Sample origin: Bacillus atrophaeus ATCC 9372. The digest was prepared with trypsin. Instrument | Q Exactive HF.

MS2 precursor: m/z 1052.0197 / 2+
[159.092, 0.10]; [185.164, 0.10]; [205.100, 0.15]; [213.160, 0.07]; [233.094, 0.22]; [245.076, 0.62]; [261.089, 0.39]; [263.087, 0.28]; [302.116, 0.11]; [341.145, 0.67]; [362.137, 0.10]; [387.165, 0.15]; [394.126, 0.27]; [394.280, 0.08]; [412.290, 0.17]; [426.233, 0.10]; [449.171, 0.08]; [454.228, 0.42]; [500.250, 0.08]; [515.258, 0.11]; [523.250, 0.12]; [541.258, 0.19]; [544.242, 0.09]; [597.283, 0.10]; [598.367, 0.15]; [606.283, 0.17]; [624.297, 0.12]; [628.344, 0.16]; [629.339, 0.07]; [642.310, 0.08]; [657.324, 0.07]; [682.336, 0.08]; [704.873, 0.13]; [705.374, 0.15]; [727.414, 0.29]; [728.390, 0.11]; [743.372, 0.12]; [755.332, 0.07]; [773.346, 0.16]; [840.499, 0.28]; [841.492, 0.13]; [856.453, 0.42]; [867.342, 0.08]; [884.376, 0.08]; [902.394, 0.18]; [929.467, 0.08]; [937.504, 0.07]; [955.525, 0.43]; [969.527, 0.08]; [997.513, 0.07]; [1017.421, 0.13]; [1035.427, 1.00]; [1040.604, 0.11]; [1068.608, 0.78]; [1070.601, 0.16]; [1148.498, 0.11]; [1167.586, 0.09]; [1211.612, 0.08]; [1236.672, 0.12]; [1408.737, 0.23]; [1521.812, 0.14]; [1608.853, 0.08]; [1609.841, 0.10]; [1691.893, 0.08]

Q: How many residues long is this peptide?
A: The peptide is 19 residues long.

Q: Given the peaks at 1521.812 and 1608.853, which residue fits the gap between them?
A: The gap equals 87.041 and corresponds to serine (S), which has a residue mass of 87.032.

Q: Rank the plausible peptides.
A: VLKAWELDLPAGDLSTMED
Confidence: 99%

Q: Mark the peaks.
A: Imm-W at 159.09 | a2 at 185.16 | internal-TM-28 at 205.10 | b2 at 213.16 | internal-TM at 233.09 | y2-18 at 245.08 | internal-ME at 261.09 | y2 at 263.09 | internal-PAGD at 341.15 | internal-TME at 362.14 | internal-AWE at 387.17 | y3 at 394.13 | b4-18 at 394.28 | b4 at 412.29 | internal-STME at 449.17 | internal-PAGDL at 454.23 | internal-AWEL at 500.25 | internal-KAWE at 515.26 | internal-PAGDLS at 541.26 | internal-WELD at 544.24 | b5 at 598.37 | b13^2+ at 704.87 | b13^2+ iso1 at 705.37 | b6 at 727.41 | b7 at 840.50 | y8 at 867.34 | b8-18 at 937.50 | b8 at 955.53 | y10-18 at 1017.42 | y10 at 1035.43 | a9 at 1040.60 | b9 at 1068.61 | y11 at 1148.50 | b13 at 1408.74 | b14 at 1521.81 | b15 at 1608.85 | b16-18 at 1691.89

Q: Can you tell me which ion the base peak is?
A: The ion at m/z 1035.427 is y10, corresponding to the last 10 residues (PAGDLSTMED), charge 1+.

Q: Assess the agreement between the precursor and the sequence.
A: The calculated m/z equals 1052.0194; accordingly, the error equals +0.3 ppm.

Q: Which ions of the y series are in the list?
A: y2, y3, y8, y10 and y11.

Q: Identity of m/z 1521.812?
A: At m/z 1521.812 the ion is b14, which denotes the first 14 residues (VLKAWELDLPAGDL), charge 1+.